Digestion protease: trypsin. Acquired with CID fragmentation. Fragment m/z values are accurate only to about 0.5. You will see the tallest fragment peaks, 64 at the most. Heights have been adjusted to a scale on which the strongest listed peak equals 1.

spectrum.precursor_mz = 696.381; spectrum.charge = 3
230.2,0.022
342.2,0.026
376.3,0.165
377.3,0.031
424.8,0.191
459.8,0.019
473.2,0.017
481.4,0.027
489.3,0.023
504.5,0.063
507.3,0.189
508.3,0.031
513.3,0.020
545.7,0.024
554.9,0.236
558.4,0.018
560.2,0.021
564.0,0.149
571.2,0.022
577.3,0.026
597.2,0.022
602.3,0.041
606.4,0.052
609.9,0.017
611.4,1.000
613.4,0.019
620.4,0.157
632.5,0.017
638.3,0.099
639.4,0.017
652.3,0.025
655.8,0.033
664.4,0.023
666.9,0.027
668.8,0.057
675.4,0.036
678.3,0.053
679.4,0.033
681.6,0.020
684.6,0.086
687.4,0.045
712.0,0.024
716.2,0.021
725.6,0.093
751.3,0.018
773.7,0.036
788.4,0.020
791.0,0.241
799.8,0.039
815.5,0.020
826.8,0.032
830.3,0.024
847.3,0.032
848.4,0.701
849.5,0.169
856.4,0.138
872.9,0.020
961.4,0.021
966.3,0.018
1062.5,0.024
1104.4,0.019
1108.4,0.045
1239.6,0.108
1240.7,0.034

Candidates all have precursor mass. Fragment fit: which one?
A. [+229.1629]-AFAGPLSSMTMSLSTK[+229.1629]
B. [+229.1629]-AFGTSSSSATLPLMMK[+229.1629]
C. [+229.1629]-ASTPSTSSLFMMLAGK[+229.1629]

Option B: [+229.1629]-AFGTSSSSATLPLMMK[+229.1629]. Matched b and y ions stand at 2 for A, 11 for B and 7 for C.

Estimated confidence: 0.99
Assigned peaks: y1 = 376.3, y2 = 507.3, y3 = 638.3, y5 = 848.4, y5²⁺ = 424.8, y6 = 961.4, y6²⁺ = 481.4, y7 = 1062.5, b4 = 606.4, b9²⁺ = 513.3, b10²⁺ = 564.0, b11 = 1239.6, b11²⁺ = 620.4, b12²⁺ = 668.8, b13²⁺ = 725.6, b14²⁺ = 791.0, b15²⁺ = 856.4, y2-H2O = 489.3, b5-H2O = 675.4, b10-H2O²⁺ = 554.9, y1 iso1 = 377.3, y2 iso1 = 508.3, y3 iso1 = 639.4, y5 iso1 = 849.5, b11 iso1 = 1240.7